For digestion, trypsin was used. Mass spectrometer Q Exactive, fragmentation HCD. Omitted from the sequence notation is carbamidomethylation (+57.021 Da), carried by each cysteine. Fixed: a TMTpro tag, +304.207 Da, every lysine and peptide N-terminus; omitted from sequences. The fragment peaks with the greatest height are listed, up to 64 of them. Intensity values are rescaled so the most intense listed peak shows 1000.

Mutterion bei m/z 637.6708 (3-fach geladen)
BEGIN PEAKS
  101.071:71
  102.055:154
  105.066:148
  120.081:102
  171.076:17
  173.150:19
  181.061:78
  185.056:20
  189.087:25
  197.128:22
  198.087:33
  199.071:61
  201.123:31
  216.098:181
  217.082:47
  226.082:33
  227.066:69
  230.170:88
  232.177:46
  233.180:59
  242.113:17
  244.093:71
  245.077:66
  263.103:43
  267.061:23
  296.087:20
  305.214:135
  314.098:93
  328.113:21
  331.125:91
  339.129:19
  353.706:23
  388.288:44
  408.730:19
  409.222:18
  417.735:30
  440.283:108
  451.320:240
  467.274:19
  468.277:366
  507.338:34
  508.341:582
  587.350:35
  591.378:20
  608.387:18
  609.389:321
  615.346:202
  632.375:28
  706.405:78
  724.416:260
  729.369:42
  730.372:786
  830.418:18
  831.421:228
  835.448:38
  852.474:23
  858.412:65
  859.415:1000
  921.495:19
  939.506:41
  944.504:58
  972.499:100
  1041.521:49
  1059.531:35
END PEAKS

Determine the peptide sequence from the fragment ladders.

With m/z 637.6708 and charge 3+, the precursor has a neutral mass of 1909.991 Da.

y ions, from the C-terminus, starting at water plus a proton (19.018):
y1 451.320: +432.302 = K(+304.21)
y2 508.341: +57.021 = G
y3 609.389: +101.048 = T
y4 724.416: +115.027 = D
y5 852.474: +128.058 = Q
y6 939.506: +87.032 = S
Gap between the last y ion and the whole peptide (MH+): 971.49 = a gap that this step does not resolve

The b series goes from the N-terminus, and its starting value is a proton (1.007):
b1 468.277: +467.270 = Y with the terminal +304.21
b2 615.346: +147.069 = F
b3 730.372: +115.026 = D
b4 859.415: +129.043 = E
b5 972.499: +113.084 = L/I
b6 1059.531: +87.032 = S

The spectrum matches YFDEISQDTGK, whose calculated mass is 1909.992 Da. The steps do not tell L from I, so the letters chosen there are not shown by the ladders.

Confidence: 99%
Ion assignments: 859.415 [b4]; 730.372 [b3]; 508.341 [y2]; 468.277 [b1]; 609.389 [y3]; 724.416 [y4]; 451.320 [y1]; 831.421 [a4]; 615.346 [b2]; 216.098 [int SQ]; 102.055 [E immonium]; 305.214 [whole tag]; 440.283 [a1]; 120.081 [F immonium]; 972.499 [b5]; 331.125 [int SQD]; 706.405 [y4-H2O]; 101.071 [Q immonium]; 244.093 [int QD]; 227.066 [int DE-H2O]; 245.077 [int DE]; 199.071 [int DT-H2O]; 944.504 [a5]; 1041.521 [b6-H2O]; 217.082 [int DT]; 263.103 [int FD]; 939.506 [y6]; 835.448 [y5-NH3]; 587.350 [a2]; 1059.531 [b6]; 198.087 [int SQ-H2O]; 201.123 [int IS]; 417.735 [y5-H2O++]; 189.087 [int DT-CO]; 353.706 [y4-H2O++]; 852.474 [y5]; 591.378 [y3-H2O]; 921.495 [y6-H2O]